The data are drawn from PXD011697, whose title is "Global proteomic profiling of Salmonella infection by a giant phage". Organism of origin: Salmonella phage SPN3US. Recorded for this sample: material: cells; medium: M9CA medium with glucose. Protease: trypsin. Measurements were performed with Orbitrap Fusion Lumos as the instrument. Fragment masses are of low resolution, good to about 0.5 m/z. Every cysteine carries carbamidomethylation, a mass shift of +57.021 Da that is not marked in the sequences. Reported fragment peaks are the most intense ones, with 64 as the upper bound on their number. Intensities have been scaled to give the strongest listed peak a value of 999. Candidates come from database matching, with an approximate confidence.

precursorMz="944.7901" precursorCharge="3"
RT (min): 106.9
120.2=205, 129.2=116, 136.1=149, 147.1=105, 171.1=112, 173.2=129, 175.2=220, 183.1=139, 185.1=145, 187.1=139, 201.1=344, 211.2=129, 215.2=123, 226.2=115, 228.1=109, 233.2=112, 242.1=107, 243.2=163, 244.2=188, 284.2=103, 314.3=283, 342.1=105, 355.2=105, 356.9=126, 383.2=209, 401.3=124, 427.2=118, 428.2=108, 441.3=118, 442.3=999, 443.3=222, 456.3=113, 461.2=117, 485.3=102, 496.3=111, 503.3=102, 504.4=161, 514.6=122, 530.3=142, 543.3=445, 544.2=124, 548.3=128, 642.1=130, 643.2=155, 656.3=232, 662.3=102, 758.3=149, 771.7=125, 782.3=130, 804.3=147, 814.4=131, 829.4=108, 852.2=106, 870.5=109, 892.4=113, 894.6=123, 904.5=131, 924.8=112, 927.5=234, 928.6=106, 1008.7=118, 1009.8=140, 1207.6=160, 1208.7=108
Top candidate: AEIFSLFAENNM[Oxidation]ELTDSTM[Oxidation]LTPGIR
Probability correct: 50%
Lower-ranked matches: AEIFSLFAENNM[Oxidation]ELTDSTM[Oxidation]LTPGLR (50%)
Leucine and isoleucine cannot be told apart here.
Peak assignments (best match):
  120.2 imm F
  173.2 y3^2 or a2
  175.2 y1
  201.1 b2
  314.3 b3
  442.3 y4
  461.2 b4
  496.3 y9^2
  530.3 b5-18
  543.3 y5
  544.2 y5 M+1
  548.3 b5
  656.3 y6
  904.5 y8
  1008.7 b9
  1207.6 y11
  1208.7 y11 M+1